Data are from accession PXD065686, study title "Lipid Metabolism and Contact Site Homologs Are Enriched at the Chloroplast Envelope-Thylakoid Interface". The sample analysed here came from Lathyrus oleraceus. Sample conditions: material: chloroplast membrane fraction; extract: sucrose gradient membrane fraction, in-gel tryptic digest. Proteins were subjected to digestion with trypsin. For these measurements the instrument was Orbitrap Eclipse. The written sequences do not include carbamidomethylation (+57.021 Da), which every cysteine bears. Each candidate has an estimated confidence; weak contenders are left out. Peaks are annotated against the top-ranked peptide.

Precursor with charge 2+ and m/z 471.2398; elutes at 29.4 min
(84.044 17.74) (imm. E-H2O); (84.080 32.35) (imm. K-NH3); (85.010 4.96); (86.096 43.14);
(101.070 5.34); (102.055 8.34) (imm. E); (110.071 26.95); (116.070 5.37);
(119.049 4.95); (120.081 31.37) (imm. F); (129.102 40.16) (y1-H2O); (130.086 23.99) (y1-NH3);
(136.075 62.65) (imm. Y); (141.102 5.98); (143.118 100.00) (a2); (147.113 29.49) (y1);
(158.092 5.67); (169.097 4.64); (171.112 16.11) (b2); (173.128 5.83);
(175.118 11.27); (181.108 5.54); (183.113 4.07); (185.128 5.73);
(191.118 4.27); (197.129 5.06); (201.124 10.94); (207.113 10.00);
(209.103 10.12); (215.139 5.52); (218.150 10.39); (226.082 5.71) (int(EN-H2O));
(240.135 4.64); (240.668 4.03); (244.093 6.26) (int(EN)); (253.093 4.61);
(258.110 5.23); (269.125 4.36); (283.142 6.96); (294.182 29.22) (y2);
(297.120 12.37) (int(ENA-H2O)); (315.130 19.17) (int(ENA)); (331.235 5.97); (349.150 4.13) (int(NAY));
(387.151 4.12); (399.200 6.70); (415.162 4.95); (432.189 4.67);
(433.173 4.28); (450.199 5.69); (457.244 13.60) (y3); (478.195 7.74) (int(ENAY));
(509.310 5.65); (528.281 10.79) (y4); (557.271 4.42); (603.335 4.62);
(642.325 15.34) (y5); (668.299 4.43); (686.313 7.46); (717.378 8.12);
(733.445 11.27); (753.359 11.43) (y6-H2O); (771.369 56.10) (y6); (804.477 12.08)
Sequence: AVENAYFK
Confidence: high, 99%
Modified residues: none; Molecular formula: C44H64N10O13; Theoretical neutral mass: 940.4654 Da; Error: -0.4 ppm; Share of listed intensity explained: 63%; Protein match: F1F0-ATPase inhibitor protein (KIW84_074404, A0A9D4ZWU1); Organism: Pisum sativum; Precursor neutral mass: 940.465 Da; Residues whose order the peaks leave open: A1-V2